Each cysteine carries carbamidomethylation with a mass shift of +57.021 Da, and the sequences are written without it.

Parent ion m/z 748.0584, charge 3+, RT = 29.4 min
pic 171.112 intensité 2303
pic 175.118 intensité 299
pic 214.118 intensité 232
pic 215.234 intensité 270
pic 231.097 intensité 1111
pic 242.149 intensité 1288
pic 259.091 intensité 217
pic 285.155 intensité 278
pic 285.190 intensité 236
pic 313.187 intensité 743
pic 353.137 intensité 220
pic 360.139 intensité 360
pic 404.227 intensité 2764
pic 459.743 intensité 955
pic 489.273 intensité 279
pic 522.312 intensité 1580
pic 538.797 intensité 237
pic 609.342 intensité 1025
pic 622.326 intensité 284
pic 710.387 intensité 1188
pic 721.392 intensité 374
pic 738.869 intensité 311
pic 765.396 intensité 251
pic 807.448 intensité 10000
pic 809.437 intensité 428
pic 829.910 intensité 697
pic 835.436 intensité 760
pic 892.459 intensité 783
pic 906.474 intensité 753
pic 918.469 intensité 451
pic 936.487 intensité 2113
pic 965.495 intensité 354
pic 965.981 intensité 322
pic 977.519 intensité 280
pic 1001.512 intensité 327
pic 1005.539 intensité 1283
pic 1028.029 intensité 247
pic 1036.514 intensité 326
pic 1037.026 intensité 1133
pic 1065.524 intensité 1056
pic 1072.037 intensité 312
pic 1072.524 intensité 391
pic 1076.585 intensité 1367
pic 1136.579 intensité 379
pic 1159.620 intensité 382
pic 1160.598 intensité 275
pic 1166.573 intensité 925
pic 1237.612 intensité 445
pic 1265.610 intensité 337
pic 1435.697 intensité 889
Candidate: VAAAASIHGGGIATEEPTSPHLR
How sure: very strong
Mods: none | Calculated mass: 2241.1502 Da | Share of listed intensity explained: 86% | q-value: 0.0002 | Source protein: Carboxymethylenebutenolidase (FRAAL0697, Q0RST8) | Location: 147-169 | Species: Frankia alni | Precursor neutral mass: 2241.153 Da | Residues the ladder does not order: A5-I7, P20-L22
Annotation:
m/z 807.448: y7
m/z 404.227: y7²⁺
m/z 171.112: b2
m/z 936.487: y8
m/z 522.312: y4
m/z 1076.585: b13
m/z 242.149: b3
m/z 1005.539: b12
m/z 710.387: y6
m/z 231.097: internal TE
m/z 1065.524: y9
m/z 609.342: y5
m/z 459.743: y8-H2O²⁺
m/z 1166.573: y10
m/z 1435.697: b16
m/z 892.459: b11
m/z 835.436: b10
m/z 313.187: b4
m/z 829.910: y16²⁺
m/z 918.469: y8-H2O
m/z 1237.612: y11
m/z 1159.620: b14-H2O
m/z 721.392: b8
m/z 360.139: internal TEE
m/z 965.495: y19²⁺
m/z 1036.514: y21²⁺
m/z 1072.037: y22²⁺
m/z 175.118: y1
m/z 285.155: internal AAAA
m/z 1028.029: y21-NH3²⁺
m/z 538.797: b13²⁺
m/z 285.190: a4
m/z 214.118: internal AAA
m/z 259.091: internal EE

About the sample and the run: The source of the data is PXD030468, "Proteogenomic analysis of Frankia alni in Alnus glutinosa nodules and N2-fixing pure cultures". Taxon: Frankia alni. Conditions of this sample: strain: ACN14a. The sample was digested using trypsin. MS used: Q Exactive HF.